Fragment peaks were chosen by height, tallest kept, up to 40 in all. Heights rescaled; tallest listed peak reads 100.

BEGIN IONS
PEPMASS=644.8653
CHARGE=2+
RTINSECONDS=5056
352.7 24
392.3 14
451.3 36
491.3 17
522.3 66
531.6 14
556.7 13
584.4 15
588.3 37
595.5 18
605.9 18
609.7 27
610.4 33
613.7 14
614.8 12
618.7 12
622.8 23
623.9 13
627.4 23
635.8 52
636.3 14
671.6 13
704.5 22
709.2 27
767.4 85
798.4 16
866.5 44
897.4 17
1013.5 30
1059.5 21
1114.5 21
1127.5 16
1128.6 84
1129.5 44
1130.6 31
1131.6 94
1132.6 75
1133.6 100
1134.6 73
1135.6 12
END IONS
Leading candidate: (tmtpro)-SVFEVFTR
Posterior probability: 0.99
PTMs: a TMTpro tag on the N-terminus
Elemental formula: C54[13C]7H94N12[15N]2O16
Precursor mass error: +1.0 ppm
Matched intensity: 30%
Bonds covered: 6 of 7
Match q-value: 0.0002
Residues the ladder does not order: F3-E4
Explained peaks: b4 at 767.4, y4 at 522.3, precursor-H2O++ at 635.8, b5 at 866.5, a3 at 610.4, b6 at 1013.5, b7 at 1114.5, b2 at 491.3, y7 at 897.4, y6 at 798.4, b1 at 392.3

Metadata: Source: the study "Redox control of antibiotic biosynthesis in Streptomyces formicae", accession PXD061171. Organism: Streptomyces formicae. Conditions of this sample: material: whole-cell biomass; medium: SFM agar; time: 5 days growth. enzyme=trypsin. The fragmentation method was CID, and the measurements were made on Orbitrap Eclipse. The fragment scans are low resolution (about ±0.5 m/z).